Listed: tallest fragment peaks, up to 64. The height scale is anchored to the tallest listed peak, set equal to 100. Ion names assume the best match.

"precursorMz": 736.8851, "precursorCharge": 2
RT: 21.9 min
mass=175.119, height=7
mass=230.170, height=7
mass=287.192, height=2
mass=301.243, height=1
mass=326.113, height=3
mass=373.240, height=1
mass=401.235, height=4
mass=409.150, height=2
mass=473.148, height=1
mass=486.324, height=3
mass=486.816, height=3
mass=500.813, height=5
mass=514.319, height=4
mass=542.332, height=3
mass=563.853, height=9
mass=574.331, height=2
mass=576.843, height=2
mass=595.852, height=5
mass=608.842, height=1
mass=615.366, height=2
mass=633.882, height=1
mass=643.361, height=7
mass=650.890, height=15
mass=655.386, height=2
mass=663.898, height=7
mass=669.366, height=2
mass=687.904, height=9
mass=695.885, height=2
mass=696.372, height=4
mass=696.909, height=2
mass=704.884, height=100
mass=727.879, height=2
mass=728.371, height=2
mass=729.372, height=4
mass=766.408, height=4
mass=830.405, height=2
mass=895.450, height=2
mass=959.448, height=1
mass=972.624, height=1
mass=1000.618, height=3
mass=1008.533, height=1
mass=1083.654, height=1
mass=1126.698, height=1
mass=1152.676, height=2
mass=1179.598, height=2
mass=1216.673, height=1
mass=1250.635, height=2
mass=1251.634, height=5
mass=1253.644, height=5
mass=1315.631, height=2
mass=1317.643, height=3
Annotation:
175.119: y1
326.113: y2
473.148: y3
830.405: y4
959.448: y5
287.192: b1
401.235: b2
514.319: b3
643.361: b4
1000.618: b5
500.813: b5^2
574.331: b6^2
409.150: y3-CH4SO
766.408: y4-CH4SO
895.450: y5-CH4SO
1008.533: y6-CH4SO
1083.654: b6-CH4SO
373.240: a2
486.324: a3
615.366: a4
972.624: a5
704.884: precursor-CH4SO^2
727.879: precursor-H2O^2
728.371: precursor-NH3^2
230.170: intact tag
Peptide matches: {"[TMT6plex]-GNLEK[TMT6plex]M[Oxidation]C[Trioxidation]R": "high, 90%"}
Modifications: a TMT 6/10/11-plex tag on the N-terminus, a TMT 6/10/11-plex tag on K5, oxidation on M6 and trioxidation on C7 | Calculated monoisotopic mass: 1471.7529 Da | Explained intensity: 64% | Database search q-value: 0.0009 | Neutral mass: 1471.756 Da

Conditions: The sample was taken from Mus musculus. Recorded for this sample: strain: C57BL/6J; material: quadriceps muscle; extract: TiO2 phosphopeptide enrichment (acetyl-lysine flow-through); sex: male; mixed groups: young, aged, aged + Corylin, pooled reference. Proteolytic enzyme: trypsin. The instrument was Orbitrap Fusion Lumos.